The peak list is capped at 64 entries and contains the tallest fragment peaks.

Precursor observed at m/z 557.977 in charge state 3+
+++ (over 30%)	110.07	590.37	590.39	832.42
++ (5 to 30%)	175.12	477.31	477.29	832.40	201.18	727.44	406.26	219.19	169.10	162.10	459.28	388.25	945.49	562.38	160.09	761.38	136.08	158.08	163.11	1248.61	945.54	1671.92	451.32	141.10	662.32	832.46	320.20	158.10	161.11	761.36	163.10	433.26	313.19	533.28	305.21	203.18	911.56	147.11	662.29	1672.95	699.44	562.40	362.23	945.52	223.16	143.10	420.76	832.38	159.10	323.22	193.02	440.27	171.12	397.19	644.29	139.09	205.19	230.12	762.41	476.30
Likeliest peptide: [+304.2054]-TALHLAVETQER
Confidence in the match: near certain
Modifications: an iTRAQ 8-plex tag on the N-terminus
Elemental formula: C65[13C]7H122N21[15N]O23
Theoretical neutral mass: 1670.9258 Da
Explained intensity: 44%
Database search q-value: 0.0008
Protein: NFKB inhibitor epsilon (NFKBIE, A0ABI7Y281)
Position in protein: 264-275
Measured neutral mass: 1670.909 Da
Residues whose order the peaks leave open: T9-E11
Peak labels: 110.07 imm H, 158.10 y1-NH3, 171.12 int(AV), 175.12 y1, 230.12 int(TQ), 305.21 whole tag, 406.26 b1, 420.76 b5++, 459.28 b2-H2O, 477.31 b2, 533.28 y4, 562.38 a3, 590.39 b3, 644.29 y5-H2O, 662.32 y5, 727.44 b4, 761.38 y6, 832.42 y7, 911.56 b6, 945.49 y8

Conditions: The sample was taken from Felis catus. Tissue lysed in urea/thiourea, trypsin digestion, 8-plex iTRAQ labelling, SCX into 20 fractions, nanoLC on C18, TripleTOF 5600 data-dependent acquisition. Experimental condition: time: 7 days post-infection. enzyme=trypsin. The peptides were measured on TripleTOF 5600.